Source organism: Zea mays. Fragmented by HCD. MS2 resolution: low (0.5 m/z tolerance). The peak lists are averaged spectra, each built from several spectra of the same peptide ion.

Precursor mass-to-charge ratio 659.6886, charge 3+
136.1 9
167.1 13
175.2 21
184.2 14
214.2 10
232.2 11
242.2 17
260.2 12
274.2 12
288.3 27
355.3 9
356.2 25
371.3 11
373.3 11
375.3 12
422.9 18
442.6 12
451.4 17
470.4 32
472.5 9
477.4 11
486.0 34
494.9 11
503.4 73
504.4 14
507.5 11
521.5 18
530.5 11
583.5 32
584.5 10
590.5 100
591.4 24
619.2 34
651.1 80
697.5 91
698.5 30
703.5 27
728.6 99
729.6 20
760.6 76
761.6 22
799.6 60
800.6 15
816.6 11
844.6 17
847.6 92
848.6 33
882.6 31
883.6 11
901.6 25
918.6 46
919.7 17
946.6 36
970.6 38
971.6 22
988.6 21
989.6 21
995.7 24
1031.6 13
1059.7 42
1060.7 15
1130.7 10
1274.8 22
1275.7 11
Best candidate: RDVVLNFGSAASGISGASIR - 99%
Modified residues: none
Elemental formula: C84H141N27O28
Calculated mass: 1976.0439 Da
Intensity explained: 61%
Residues whose order the peaks leave open: R1-V3, G16-A17
What each peak is:
136.1 9 none
167.1 13 none
175.2 21 y1
184.2 14 none
214.2 10 none
232.2 11 none
242.2 17 none
260.2 12 none
274.2 12 none
288.3 27 y2
355.3 9 none
356.2 25 none
371.3 11 b3
373.3 11 none
375.3 12 y3
422.9 18 b7(2+)
442.6 12 none
451.4 17 none
470.4 32 b4
472.5 9 none
477.4 11 none
486.0 34 none
494.9 11 b9(2+)
503.4 73 y5
504.4 14 y5+i
507.5 11 none
521.5 18 b10-H2O(2+)
530.5 11 none
583.5 32 b5
584.5 10 b5+i
590.5 100 y6
591.4 24 y6+i
619.2 34 none
651.1 80 none
697.5 91 b6
698.5 30 b6+i
703.5 27 y7
728.6 99 none
729.6 20 none
760.6 76 y8
761.6 22 y8+i
799.6 60 none
800.6 15 none
816.6 11 a7
844.6 17 b7
847.6 92 y9
848.6 33 y9+i
882.6 31 none
883.6 11 none
901.6 25 b8
918.6 46 y10
919.7 17 y10+i
946.6 36 none
970.6 38 b9-H2O
971.6 22 none
988.6 21 b9
989.6 21 y11
995.7 24 none
1031.6 13 none
1059.7 42 b10
1060.7 15 b10+i
1130.7 10 b11
1274.8 22 b13
1275.7 11 b13+i